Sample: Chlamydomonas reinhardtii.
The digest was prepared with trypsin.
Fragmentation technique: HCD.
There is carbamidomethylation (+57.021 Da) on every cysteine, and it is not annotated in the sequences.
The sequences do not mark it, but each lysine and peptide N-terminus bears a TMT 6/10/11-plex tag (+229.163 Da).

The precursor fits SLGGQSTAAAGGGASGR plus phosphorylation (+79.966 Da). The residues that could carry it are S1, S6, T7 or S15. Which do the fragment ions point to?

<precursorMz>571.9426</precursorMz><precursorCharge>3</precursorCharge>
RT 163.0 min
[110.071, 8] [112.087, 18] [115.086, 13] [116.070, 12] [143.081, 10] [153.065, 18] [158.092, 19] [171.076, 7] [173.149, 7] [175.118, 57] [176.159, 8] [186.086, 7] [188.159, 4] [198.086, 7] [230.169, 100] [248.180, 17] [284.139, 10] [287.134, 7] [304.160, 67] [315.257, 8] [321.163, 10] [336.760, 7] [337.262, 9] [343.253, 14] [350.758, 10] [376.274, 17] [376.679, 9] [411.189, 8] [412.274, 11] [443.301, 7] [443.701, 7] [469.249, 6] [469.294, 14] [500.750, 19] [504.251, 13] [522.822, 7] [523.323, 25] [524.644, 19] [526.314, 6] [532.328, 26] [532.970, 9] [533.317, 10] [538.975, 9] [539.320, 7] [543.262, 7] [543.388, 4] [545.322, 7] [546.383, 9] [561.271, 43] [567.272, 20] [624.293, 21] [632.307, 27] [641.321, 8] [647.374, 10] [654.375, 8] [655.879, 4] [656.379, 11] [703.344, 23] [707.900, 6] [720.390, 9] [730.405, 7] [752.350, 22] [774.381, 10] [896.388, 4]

Modification site S1, peptide S[Phospho]LGGQSTAAAGGGASGR. The modification must be on S1, not on S6, to fit b_3 at 567.272, b_4 at 624.293 and b_5 at 752.350. With the modification on S1 there is a fit to b_3 at 567.272, b_4 at 624.293 and b_5 at 752.350; with it on T7 there is not. A fit to y_7 at 561.271, y_8 at 632.307 and y_9 at 703.344 is obtained with S1 and not with S15.

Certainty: high
Peak identities:
  230.169 cleaved tag
  175.118 y_1
  561.271 y_7
  632.307 y_8
  703.344 y_9
  752.350 b_5
  624.293 b_4
  567.272 b_3
  158.092 y_1-NH3
  112.087 imm. R-NH3
  469.294 b_3-H3PO4
  504.251 y_6
  412.274 b_2-H3PO4
  774.381 y_10
  654.375 b_5-H3PO4
  186.086 int. AGG
  543.262 y_7-H2O
  526.314 b_4-H3PO4